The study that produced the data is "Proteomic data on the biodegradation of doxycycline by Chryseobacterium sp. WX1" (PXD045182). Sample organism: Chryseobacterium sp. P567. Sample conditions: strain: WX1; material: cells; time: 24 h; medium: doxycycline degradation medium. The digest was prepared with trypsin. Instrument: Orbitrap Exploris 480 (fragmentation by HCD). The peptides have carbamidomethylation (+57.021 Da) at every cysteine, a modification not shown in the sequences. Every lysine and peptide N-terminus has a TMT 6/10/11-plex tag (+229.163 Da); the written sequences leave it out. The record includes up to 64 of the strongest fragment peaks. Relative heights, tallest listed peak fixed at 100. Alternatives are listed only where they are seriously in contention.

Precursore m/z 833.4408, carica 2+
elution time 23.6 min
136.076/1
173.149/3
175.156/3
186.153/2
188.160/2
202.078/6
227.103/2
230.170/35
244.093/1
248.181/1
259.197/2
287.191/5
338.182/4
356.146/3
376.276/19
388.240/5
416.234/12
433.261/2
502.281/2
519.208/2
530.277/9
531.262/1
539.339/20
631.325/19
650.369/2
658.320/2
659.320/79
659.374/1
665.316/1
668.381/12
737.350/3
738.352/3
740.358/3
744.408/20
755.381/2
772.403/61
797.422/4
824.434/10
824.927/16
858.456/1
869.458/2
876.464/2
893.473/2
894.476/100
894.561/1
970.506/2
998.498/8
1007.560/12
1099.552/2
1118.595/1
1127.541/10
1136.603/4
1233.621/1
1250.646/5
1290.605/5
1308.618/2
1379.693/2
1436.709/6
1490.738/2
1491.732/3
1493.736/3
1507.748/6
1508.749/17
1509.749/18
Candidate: GENEIPEEYK
Conf.: almost certain, 99%
Alternatives: n/a
Calculated mass: 1664.8663 Da; Share of listed intensity explained: 83%; Bond coverage: 9 of 9; Protein match: NADP-dependent glyceraldehyde-3-phosphate dehydrogenase (EU348_10230, A0A411DMF2); Observed mass: 1664.867 Da; Order not fixed by the main ion series: none
Peak assignments:
376.276  y1
539.339  y2
668.381  y3
797.422  y4
894.476  y5
1007.560  y6
1136.603  y7
1250.646  y8
1379.693  y9
287.191  b1
416.234  b2
530.277  b3
659.320  b4
772.403  b5
869.458  b6
998.498  b7
1127.541  b8
1290.605  b9
650.369  y3-H2O
876.464  y5-H2O
1118.595  y7-H2O
1233.621  y8-NH3
755.381  b5-NH3
259.197  a1
388.240  a2
502.281  a3
631.325  a4
744.408  a5
970.506  a7
1099.552  a8
824.434  parent-H2O 2+
824.927  parent-NH3 2+
227.103  int(PE)
244.093  int(EN)
356.146  int(PEE)
519.208  int(PEEY)
136.076  imm(Y)
230.170  tag ion